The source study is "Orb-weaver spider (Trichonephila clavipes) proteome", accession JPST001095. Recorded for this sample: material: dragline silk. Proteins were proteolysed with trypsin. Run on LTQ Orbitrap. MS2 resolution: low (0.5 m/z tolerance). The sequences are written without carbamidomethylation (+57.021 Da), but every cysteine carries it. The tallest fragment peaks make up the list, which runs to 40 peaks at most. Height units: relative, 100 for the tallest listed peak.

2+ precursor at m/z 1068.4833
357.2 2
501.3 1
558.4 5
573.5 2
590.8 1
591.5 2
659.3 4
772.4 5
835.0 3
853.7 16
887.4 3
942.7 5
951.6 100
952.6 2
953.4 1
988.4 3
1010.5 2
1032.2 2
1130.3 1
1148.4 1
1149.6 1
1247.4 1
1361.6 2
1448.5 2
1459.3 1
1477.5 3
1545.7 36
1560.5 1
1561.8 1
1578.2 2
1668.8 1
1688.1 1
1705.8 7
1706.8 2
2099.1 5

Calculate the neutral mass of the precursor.
The expression (m/z − 1.00728) × 2 evaluates to 2134.952 Da.

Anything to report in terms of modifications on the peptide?
Modifications to report: none.

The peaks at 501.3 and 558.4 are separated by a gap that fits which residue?
Measured gap 57.1 versus residue mass 57.0: a match to glycine (G).

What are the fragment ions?
y4 = 501.3 | y5 +G = 558.4 | y6 +T = 659.3 | y7 +I = 772.4 | y8 +D = 887.4 | y9 +T = 988.4 | y12 +NCV = 1361.6 | y14 +PS = 1545.7 | y15 +C = 1705.8 | y15^2 = 853.7 | y17^2 +PV = 951.6 | b5 = 591.5 | b10 = 1148.4 | b13 +TDI = 1477.5 | y17-18^2 = 942.7 | y15 isotope = 1706.8

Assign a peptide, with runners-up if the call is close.
  SFPVCPSNCVTDITGPCPK [99%]

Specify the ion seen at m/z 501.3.
m/z 501.3 is labelled y4, which refers to the last 4 residues (PCPK), charge 1+.

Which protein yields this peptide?
Spider silk-constituting element SpiCE-NMa2A2 (SpiCE-NMa2A1, A0A8X7BKB1), residues 86 to 104.